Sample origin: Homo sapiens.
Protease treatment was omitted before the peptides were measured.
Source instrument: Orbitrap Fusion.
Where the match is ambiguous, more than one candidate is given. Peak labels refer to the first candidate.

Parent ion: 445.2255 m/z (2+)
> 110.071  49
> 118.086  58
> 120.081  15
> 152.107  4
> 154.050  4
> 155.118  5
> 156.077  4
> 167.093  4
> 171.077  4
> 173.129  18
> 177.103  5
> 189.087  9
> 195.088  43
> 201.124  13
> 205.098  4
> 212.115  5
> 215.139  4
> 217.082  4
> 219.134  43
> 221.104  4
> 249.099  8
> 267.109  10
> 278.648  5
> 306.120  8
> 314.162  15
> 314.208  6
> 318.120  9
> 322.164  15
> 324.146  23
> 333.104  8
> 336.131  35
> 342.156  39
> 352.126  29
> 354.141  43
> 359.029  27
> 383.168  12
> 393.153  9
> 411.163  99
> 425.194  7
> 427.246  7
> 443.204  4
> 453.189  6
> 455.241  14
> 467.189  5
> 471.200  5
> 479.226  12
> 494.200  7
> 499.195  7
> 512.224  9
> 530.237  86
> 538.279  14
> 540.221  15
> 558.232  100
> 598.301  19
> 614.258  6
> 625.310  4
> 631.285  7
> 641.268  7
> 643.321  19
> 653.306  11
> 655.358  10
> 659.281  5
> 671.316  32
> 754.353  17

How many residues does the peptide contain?
Residues: 8.

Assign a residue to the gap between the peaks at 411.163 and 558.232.
The gap equals 147.069 and corresponds to phenylalanine (F), which has a residue mass of 147.068.

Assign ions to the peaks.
[(118.086, "y1 +V"), (219.134, "y2 +T"), (217.082, "b2 +SE"), (354.141, "b3 +H"), (411.163, "b4 +G"), (558.232, "b5 +F"), (671.316, "b6 +L"), (201.124, "y2-18"), (314.208, "y3-18"), (655.358, "y6-18"), (336.131, "b3-18"), (393.153, "b4-18"), (540.221, "b5-18"), (653.306, "b6-18"), (754.353, "b7-18"), (189.087, "a2"), (383.168, "a4"), (530.237, "a5"), (643.321, "a6"), (167.093, "internal HG-28"), (177.103, "internal GF-28"), (195.088, "internal HG"), (205.098, "internal GF"), (215.139, "internal LT"), (249.099, "internal EH-18"), (267.109, "internal EH"), (342.156, "internal HGF"), (455.241, "internal HGFL"), (471.200, "internal EHGF"), (110.071, "Imm-H"), (120.081, "Imm-F")]

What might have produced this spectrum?
SEHGFLTV
Probability correct: 99%

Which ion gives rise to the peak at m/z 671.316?
m/z: 671.316 | Ion: b6 | Description: the first 6 residues (SEHGFL), charge 1+

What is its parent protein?
Ret finger protein-like 4A-like protein 1 (RFPL4AL1, F8VTS6), residues 182 to 189; the same sequence is also encoded elsewhere (other genes: 1).